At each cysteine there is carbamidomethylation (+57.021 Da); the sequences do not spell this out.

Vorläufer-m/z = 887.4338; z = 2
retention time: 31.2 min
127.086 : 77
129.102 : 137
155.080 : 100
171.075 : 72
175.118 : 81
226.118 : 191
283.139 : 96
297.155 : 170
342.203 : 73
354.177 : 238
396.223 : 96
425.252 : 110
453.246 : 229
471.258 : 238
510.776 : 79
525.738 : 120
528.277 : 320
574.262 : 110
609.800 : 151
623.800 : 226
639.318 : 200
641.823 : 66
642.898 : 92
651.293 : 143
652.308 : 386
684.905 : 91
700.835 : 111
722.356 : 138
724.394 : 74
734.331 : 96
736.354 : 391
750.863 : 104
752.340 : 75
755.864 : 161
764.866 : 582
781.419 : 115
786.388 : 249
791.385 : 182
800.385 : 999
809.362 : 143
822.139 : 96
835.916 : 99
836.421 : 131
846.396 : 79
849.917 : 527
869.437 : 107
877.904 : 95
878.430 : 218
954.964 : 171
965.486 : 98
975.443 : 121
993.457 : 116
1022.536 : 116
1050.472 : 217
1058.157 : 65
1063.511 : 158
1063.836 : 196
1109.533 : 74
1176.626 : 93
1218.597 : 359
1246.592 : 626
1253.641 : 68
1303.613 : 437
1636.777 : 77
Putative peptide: HGNRGETGPSGPVGPAGAVG
Estimated confidence: firm, 99%
Chemical formula: C73H116N26O26; Calculated monoisotopic mass: 1772.8554 Da; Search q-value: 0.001; Species: Homo sapiens; Observed mass: 1772.853 Da; Cleavage: one end was not made by the enzyme
Labelled peaks: b18(2+) at 800.385, b13 at 1246.592, b17(2+) at 764.866, b19(2+) at 849.917, b14 at 1303.613, b16(2+) at 736.354, b14(2+) at 652.308, a13 at 1218.597, y7 at 528.277, y6 at 471.258, b13(2+) at 623.800, precursor-H2O(2+) at 878.430, b11 at 1050.472, internal GPA at 226.118, b18-H2O(2+) at 791.385, internal PAGA at 297.155, b17-H2O(2+) at 755.864, b6 at 651.293, b8 at 809.362, b10-H2O at 975.443, b11(2+) at 525.738, y13 at 1022.536, b10 at 993.457, y10 at 781.419, b15(2+) at 700.835, b12(2+) at 574.262, internal GP at 155.080, internal GPAG at 283.139, b7-H2O at 734.331, internal PAGAV at 396.223, internal GP-CO at 127.086, b7 at 752.340, y9 at 724.394

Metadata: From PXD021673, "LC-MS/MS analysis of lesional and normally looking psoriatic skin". The sample derives from Homo sapiens. Proteins were proteolysed with trypsin. Instrument used: Q Exactive. Fragmentation used: HCD.